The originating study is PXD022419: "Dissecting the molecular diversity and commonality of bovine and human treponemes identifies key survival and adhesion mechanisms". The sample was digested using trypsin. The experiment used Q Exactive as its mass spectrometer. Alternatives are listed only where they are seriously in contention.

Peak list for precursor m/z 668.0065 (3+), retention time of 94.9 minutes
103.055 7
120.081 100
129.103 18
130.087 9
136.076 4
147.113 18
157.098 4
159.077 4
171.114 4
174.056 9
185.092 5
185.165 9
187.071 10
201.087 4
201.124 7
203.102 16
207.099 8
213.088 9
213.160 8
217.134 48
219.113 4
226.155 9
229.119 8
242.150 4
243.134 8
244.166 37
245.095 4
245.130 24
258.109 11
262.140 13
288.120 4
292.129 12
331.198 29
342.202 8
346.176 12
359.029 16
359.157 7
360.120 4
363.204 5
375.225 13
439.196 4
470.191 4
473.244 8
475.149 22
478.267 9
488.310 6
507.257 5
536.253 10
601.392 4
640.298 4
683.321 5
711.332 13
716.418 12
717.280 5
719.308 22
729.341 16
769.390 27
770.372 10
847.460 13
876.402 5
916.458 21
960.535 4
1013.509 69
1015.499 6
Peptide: AGLETGEAFIPFTW[+3.9949]FSPK (confidence 90%)
Modified residues: oxidation to kynurenine on W14 | Formula: C96H136N20O27 | Mass error: +4.6 ppm | Explained intensity: 68% | Bond coverage: 10 of 17 | Protein match: Uncharacterized protein (HMPREF9195_01286, A0AA87NUP3) | Position in protein: 56-73 | Residues whose order the peaks leave open: A1-L3, E4-A8, T13-W14
Marked peaks:
103.055 7 ?
120.081 100 imm(F)
129.103 18 y_1-H2O
130.087 9 y_1-NH3
136.076 4 ?
147.113 18 y_1
157.098 4 y_3-H2O 2+
159.077 4 int(TG)
171.114 4 int(GL)
174.056 9 ?
185.092 5 int(SP)
185.165 9 ?
187.071 10 int(GE)
201.087 4 int(EA)
201.124 7 ?
203.102 16 ?
207.099 8 ?
213.088 9 ?
213.160 8 ?
217.134 48 int(PF-CO)
219.113 4 int(AF)
226.155 9 y_2-H2O
229.119 8 ?
242.150 4 b_3
243.134 8 int(LE)
244.166 37 y_2
245.095 4 ?
245.130 24 int(PF)
258.109 11 int(GEA)
262.140 13 ?
288.120 4 int(ETG)
292.129 12 int(TW[+3.9949])
331.198 29 y_3
342.202 8 ?
346.176 12 int(PFT)
359.029 16 ?
359.157 7 int(TGEA)
360.120 4 ?
363.204 5 ?
375.225 13 ?
439.196 4 int(FTW[+3.9949])
470.191 4 ?
473.244 8 ?
475.149 22 ?
478.267 9 y_4
488.310 6 ?
507.257 5 y_8 2+
536.253 10 int(PFTW[+3.9949])
601.392 4 ?
640.298 4 b_7-H2O
683.321 5 int(PFTW[+3.9949]F)
711.332 13 b_8-H2O
716.418 12 ?
717.280 5 ?
719.308 22 ?
729.341 16 b_8
769.390 27 y_6
770.372 10 ?
847.460 13 ?
876.402 5 b_9
916.458 21 y_7
960.535 4 ?
1013.509 69 y_8
1015.499 6 ?